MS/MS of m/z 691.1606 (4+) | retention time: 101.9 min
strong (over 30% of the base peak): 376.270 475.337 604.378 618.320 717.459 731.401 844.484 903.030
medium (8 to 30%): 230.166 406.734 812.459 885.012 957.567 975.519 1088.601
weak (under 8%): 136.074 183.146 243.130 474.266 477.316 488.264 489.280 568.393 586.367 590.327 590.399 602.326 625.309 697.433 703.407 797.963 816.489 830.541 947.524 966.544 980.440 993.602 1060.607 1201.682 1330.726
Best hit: (+229.16)-TSAELLLPIK(+229.16)EDYIIEVK(+229.16)
Chance of being right: 99%
Could also be: none found
Modified residues: a TMT 6/10/11-plex tag on the N-terminus, a TMT 6/10/11-plex tag on K10 and a TMT 6/10/11-plex tag on K18
Elemental formula: C120[13C]12H220N23[15N]3O36
Matched intensity: 87%
Backbone bonds with an ion: 12 of 17
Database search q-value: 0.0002
Organism: Mus musculus
Residues the ladder does not order: T1-A3, P8-I9, K10-D12
Fragment matches: y1 at 376.270; y2 at 475.337; y3 at 604.378; y4 at 717.459; y5 at 830.541; y6 at 993.602; y9^2+ at 797.963; y11^2+ at 903.030; b3 at 489.280; b4 at 618.320; b5 at 731.401; b6 at 844.484; b7 at 957.567; b12^2+ at 885.012; b13^2+ at 966.544; y3-H2O at 586.367; a4 at 590.327; a5 at 703.407; a6 at 816.489; internal EL at 243.130; internal PIK(+229.16) at 568.393; internal K(+229.16)ED at 602.326; internal PIK(+229.16)E at 697.433; internal PIK(+229.16)ED at 812.459; internal PIK(+229.16)EDY at 975.519; immonium Y at 136.074; whole tag at 230.166

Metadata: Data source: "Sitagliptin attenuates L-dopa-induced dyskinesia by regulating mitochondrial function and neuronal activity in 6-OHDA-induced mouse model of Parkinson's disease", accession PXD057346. In terms of species, the sample is from Mus musculus. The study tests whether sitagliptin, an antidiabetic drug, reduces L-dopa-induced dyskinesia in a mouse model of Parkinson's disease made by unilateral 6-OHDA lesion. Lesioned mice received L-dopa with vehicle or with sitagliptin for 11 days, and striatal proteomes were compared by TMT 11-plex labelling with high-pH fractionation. Sample details: run type: fraction series; material: striatum; mixed conditions: vehicle + L-dopa and sitagliptin + L-dopa; fraction: fraction 09. Peptides were produced with trypsin as the protease. MS/MS on Orbitrap Exploris 240, fragmentation by HCD.